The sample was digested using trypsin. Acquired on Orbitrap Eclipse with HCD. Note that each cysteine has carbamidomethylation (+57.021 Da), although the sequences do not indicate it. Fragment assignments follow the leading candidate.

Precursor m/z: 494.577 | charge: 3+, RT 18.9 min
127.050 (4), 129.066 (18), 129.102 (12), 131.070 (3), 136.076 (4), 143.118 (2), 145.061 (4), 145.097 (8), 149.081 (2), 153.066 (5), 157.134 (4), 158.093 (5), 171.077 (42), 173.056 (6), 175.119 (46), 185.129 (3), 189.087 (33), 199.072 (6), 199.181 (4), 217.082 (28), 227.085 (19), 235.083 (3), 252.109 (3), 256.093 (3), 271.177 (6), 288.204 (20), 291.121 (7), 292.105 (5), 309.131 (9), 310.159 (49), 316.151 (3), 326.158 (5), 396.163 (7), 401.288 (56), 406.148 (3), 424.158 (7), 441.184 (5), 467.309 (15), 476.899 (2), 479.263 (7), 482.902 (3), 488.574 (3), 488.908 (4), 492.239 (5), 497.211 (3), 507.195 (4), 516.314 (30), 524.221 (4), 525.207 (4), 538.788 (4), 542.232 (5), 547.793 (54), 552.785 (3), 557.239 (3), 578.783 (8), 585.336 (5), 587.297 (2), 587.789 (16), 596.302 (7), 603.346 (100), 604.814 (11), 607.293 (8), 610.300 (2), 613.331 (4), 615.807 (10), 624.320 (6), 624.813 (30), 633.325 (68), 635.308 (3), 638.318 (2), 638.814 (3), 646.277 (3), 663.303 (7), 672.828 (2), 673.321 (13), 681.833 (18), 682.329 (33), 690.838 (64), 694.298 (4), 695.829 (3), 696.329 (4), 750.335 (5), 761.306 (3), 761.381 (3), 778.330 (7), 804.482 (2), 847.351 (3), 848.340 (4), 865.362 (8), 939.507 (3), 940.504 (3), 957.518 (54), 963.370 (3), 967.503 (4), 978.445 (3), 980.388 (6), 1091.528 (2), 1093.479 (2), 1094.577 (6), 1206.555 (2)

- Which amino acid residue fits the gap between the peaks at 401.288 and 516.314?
  For a gap of 115.026, the match is aspartate (D), with residue mass 115.027.

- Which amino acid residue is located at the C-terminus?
  Arginine (R).

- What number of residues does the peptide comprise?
  Number of residues: 11.

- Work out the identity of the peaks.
  175.119: y1 +R
288.204: y2 +L
401.288: y3 +L
516.314: y4 +D
603.346: y5 +S
957.518: y6 +K(bio)
479.263: y6++
1094.577: y7 +H
547.793: y7++
604.814: y8++ +N
633.325: y9++ +G
690.838: y10++ +D
217.082: b2 +TD
525.207: b5 +GNH
158.093: y1-NH3
271.177: y2-NH3
585.336: y5-H2O
939.507: y6-H2O
538.788: y7-H2O++
596.302: y8-NH3++
624.320: y9-H2O++
624.813: y9-NH3++
681.833: y10-H2O++
682.329: y10-NH3++
199.072: b2-H2O
256.093: b3-H2O
507.195: b5-H2O
189.087: a2
497.211: a5
488.574: prec-H2O+++
145.061: DG-CO internal
173.056: DG internal
252.109: NH internal
309.131: GNH internal
316.151: SDL internal
424.158: DGNH internal
492.239: HK(bio) internal
557.239: K(bio)SD internal
663.303: GNHK(bio) internal
694.298: HK(bio)SD internal
488.908: prec-H2O+++ iso1
940.504: y6-H2O iso1

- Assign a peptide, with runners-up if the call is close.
    TDGNHK(bio)SDLLR - 0.90